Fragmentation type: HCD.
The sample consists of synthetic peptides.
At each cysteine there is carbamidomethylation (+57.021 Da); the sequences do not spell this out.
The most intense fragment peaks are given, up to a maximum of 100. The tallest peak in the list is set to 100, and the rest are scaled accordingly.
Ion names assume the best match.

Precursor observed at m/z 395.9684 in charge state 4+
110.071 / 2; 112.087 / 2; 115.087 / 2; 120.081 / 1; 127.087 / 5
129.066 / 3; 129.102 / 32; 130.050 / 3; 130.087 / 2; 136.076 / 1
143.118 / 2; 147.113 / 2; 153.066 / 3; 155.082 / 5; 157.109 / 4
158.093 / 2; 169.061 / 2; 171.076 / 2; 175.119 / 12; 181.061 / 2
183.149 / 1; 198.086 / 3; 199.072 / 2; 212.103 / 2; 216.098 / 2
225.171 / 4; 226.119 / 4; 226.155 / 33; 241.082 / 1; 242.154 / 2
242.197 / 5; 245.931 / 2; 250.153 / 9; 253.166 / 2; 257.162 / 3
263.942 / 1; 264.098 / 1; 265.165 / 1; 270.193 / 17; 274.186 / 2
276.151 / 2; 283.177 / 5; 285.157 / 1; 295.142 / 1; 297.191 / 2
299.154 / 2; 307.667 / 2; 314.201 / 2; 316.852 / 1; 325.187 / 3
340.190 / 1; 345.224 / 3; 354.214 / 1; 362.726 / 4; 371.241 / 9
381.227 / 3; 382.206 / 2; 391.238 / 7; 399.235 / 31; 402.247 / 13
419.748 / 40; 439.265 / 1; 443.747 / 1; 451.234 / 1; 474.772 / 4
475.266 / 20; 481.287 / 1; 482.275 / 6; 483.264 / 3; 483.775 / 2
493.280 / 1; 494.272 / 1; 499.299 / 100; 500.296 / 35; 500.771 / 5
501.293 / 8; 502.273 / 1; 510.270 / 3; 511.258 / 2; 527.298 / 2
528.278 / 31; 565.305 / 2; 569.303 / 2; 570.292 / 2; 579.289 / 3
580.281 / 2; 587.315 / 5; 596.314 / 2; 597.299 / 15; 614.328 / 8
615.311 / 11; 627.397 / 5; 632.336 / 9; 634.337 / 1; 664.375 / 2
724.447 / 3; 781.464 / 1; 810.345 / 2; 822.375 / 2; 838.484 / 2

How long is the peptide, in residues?
15 residues long.

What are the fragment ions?
m/z 175.119: y1
m/z 274.186: y2
m/z 345.224: y3
m/z 402.247: y4
m/z 499.299: y5
m/z 250.153: y5^2
m/z 627.397: y6
m/z 314.201: y6^2
m/z 724.447: y7
m/z 362.726: y7^2
m/z 242.154: y7^3
m/z 781.464: y8
m/z 391.238: y8^2
m/z 838.484: y9
m/z 419.748: y9^2
m/z 483.775: y10^2
m/z 527.298: y11^2
m/z 270.193: b2
m/z 399.235: b3
m/z 528.278: b4
m/z 615.311: b5
m/z 157.109: y1-18
m/z 158.093: y1-17
m/z 257.162: y2-17
m/z 482.275: y5-17
m/z 354.214: y7-17^2
m/z 475.266: y10-17^2
m/z 253.166: b2-17
m/z 127.087: b2-17^2
m/z 381.227: b3-18
m/z 382.206: b3-17
m/z 510.270: b4-18
m/z 597.299: b5-18
m/z 299.154: b5-18^2
m/z 242.197: a2
m/z 371.241: a3
m/z 587.315: a5
m/z 129.066: GA internal
m/z 155.082: GP internal
m/z 198.086: SQ-18 internal
m/z 212.103: GGP internal
m/z 216.098: SQ internal
m/z 226.119: PGA internal
m/z 226.155: PK internal
m/z 283.177: GPK internal
m/z 325.187: PGAV internal
m/z 112.087: imm. R-17

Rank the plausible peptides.
RLEESQGGPKPGAVR [very high, 99%]

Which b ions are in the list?
b2, b3, b4 and b5.

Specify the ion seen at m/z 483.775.
The identity of the m/z 483.775 peak is y10^2: the last 10 residues (QGGPKPGAVR), charge 2+.

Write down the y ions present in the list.
y1, y2, y3, y4, y5, y6, y7, y8, y9, y10 and y11.

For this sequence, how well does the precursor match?
Expected m/z 395.9680; deviation +0.9 ppm.